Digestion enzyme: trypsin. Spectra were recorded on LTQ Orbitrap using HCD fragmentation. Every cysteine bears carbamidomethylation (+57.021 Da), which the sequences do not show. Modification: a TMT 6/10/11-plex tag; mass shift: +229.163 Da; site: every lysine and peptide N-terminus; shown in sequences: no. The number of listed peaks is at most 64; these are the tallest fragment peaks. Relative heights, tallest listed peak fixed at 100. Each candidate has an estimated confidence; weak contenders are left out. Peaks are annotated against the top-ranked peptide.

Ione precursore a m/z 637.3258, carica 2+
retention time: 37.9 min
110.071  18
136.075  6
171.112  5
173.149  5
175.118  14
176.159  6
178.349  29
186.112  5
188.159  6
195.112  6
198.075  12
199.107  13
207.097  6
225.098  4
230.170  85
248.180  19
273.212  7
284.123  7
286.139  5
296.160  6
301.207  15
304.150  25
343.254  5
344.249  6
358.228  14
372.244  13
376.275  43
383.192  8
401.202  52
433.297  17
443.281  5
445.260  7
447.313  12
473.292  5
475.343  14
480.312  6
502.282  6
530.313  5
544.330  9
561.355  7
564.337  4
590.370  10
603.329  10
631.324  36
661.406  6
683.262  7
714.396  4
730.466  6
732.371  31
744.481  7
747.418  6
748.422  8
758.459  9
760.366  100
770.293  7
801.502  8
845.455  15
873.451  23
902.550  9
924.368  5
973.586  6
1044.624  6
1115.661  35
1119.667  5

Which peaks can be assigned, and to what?
207.097 → y2
304.150 → y3
401.202 → y4
358.228 → b1
445.260 → b2
502.282 → b3
631.324 → b4
760.366 → b5
873.451 → b6
286.139 → y3-H2O
383.192 → y4-H2O
603.329 → a4
732.371 → a5
845.455 → a6
296.160 → PPT internal
230.170 → intact tag

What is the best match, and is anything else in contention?
QSGEELPPTS - 0.99

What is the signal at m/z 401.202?
m/z 401.202 is assigned as y4, that is, the last 4 residues (PPTS), charge 1+.